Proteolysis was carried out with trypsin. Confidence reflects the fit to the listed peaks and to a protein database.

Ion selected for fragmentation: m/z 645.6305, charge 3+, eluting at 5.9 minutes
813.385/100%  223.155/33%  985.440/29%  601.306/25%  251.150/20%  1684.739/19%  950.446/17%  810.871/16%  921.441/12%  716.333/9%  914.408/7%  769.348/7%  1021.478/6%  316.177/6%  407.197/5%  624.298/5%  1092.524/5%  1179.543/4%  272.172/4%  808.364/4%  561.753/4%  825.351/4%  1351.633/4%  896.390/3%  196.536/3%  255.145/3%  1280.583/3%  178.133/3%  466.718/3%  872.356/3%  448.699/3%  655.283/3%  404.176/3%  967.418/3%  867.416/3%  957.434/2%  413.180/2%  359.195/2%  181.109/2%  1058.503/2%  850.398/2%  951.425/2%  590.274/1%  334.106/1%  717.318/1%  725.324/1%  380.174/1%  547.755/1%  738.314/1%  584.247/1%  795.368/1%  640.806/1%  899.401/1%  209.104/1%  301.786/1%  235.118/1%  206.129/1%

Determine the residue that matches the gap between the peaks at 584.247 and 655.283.
Difference 71.036, in line with alanine (A) (residue mass 71.037).

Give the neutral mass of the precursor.
Take the m/z, subtract 1.00728, multiply what remains by 3, and you get 1933.870 Da.

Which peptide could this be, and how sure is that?
1. HIM(ox)GEATSAAHPDGSANPR - 99%

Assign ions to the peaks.
y(8) 813.385 | a(2) 223.155 | b(10) 985.440 | y(6) 601.306 | b(2) 251.150 | y(17) 1684.739 | y(9) 950.446 | b(10)-64 921.441 | y(7) 716.333 | b(9) 914.408 | y(16)(2+) 769.348 | y(10) 1021.478 | y(8)(2+) 407.197 | p-64(3+) 624.298 | y(11) 1092.524 | y(12) 1179.543 | y(2) 272.172 | b(11)(2+) 561.753 | b(8)-18 825.351 | y(14) 1351.633 | b(9)-18 896.390 | y(2)-17 255.145 | y(13) 1280.583 | y(9)-18(2+) 466.718 | b(18)-17(2+) 872.356 | b(9)-18(2+) 448.699 | b(6) 655.283 | b(10)-18 967.418 | y(18)-64(2+) 867.416 | b(8)-18(2+) 413.180 | int AH-28 181.109 | b(11)-64 1058.503 | y(12)(2+) 590.274 | int M(ox)GE 334.106 | b(3)-18 380.174 | b(7)-18 738.314 | b(5) 584.247 | y(8)-18 795.368 | y(13)(2+) 640.806 | y(18)(2+) 899.401 | int AH 209.104 | int HP 235.118

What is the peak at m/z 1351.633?
m/z 1351.633 = y(14); the last 14 residues (ATSAAHPDGSANPR), charge 1+.

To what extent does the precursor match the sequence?
By calculation the m/z is 645.6306, which means an error of -0.2 ppm.